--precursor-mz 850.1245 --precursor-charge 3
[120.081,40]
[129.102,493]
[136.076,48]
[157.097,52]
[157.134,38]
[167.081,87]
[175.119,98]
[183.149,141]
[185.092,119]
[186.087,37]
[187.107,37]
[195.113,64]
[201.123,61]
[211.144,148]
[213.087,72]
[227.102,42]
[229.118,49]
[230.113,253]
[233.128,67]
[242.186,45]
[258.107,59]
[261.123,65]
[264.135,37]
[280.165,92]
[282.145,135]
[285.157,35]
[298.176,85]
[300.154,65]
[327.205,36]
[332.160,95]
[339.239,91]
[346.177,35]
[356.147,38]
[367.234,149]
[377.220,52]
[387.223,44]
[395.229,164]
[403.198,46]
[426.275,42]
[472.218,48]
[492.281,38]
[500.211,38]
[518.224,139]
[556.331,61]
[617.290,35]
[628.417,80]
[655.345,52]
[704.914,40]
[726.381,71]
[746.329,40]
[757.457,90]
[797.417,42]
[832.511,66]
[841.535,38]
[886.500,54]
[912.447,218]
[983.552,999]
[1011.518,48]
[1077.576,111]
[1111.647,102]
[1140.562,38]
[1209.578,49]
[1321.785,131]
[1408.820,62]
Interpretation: PPSLPYAADVESPLKPEELQVLR 0.99
Modifications: none; Molecular formula: C116H186N28O36; Mass error: -2.7 ppm; Matched intensity: 76%; Source protein: Mitochondrial fission 1 protein (AA0117_g12466, A0A4Q4MZM8); Neutral mass: 2547.352 Da
Identified fragments:
[120.081,40] = none
[129.102,493] = none
[136.076,48] = imm(Y)
[157.097,52] = int. PS-CO
[157.134,38] = none
[167.081,87] = int. PS-H2O
[175.119,98] = y1
[183.149,141] = int. LP-CO
[185.092,119] = int. PS
[186.087,37] = none
[187.107,37] = none
[195.113,64] = b2
[201.123,61] = int. SL
[211.144,148] = int. LP
[213.087,72] = none
[227.102,42] = int. PE
[229.118,49] = int. VE
[230.113,253] = none
[233.128,67] = int. PY-CO
[242.186,45] = int. LK
[258.107,59] = int. AAD
[261.123,65] = int. PY
[264.135,37] = b3-H2O
[280.165,92] = int. PSL-H2O
[282.145,135] = b3
[285.157,35] = none
[298.176,85] = int. PSL
[300.154,65] = none
[327.205,36] = none
[332.160,95] = int. PYA
[339.239,91] = int. PLK
[346.177,35] = none
[356.147,38] = int. PEE
[367.234,149] = a4
[377.220,52] = b4-H2O
[387.223,44] = none
[395.229,164] = b4
[403.198,46] = int. PYAA
[426.275,42] = none
[472.218,48] = none
[492.281,38] = b5
[500.211,38] = none
[518.224,139] = int. PYAAD
[556.331,61] = y9^2
[617.290,35] = int. PYAADV
[628.417,80] = y5
[655.345,52] = b6
[704.914,40] = y12^2
[726.381,71] = b7
[746.329,40] = none
[757.457,90] = y6
[797.417,42] = b8
[832.511,66] = none
[841.535,38] = none
[886.500,54] = y7
[912.447,218] = b9
[983.552,999] = y8
[1011.518,48] = b10
[1077.576,111] = y19^2
[1111.647,102] = y9
[1140.562,38] = b11
[1209.578,49] = b12-H2O
[1321.785,131] = y11
[1408.820,62] = y12

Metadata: Experimental condition: organism: Alternaria alternata; material: resting conidia. The proteins had been digested by trypsin. Spectra were acquired on Q Exactive.